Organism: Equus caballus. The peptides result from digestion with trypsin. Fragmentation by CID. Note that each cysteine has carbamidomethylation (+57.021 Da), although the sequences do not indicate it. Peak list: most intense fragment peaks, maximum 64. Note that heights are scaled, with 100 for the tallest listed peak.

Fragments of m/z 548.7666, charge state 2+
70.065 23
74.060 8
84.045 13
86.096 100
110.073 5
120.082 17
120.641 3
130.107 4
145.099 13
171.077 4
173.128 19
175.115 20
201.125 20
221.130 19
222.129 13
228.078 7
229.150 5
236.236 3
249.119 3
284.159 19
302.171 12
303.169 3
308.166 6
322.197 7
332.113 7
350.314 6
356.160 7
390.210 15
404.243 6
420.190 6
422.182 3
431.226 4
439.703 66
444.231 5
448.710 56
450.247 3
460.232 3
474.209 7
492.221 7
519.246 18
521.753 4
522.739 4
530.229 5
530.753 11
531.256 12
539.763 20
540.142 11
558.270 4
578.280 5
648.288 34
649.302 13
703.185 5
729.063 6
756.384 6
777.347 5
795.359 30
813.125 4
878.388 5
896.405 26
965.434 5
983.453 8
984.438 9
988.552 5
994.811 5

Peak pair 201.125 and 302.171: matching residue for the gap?
For a gap of 101.046, the match is threonine (T), with residue mass 101.048.

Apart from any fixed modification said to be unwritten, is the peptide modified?
No, none.

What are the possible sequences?
LSTFEETNR (secure, 99%)

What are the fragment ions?
86.096 [L/I immonium], 439.703 [y7-H2O++], 448.710 [y7++], 648.288 [y5], 795.359 [y6], 896.405 [y7], 201.125 [b2], 539.763 [parent-H2O++], 284.159 [b3-H2O], 173.128 [a2], 519.246 [y4], 120.082 [F immonium], 390.210 [y3], 84.045 [E-H2O immonium], 302.171 [b3], 983.453 [y8], 74.060 [T immonium], 492.221 [y8++], 878.388 [y7-H2O], 578.280 [b5], 777.347 [y6-H2O], 965.434 [y8-H2O], 431.226 [b4-H2O]

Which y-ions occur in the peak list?
y3, y4, y5, y6, y7 and y8.

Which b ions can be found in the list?
b2, b3 and b5.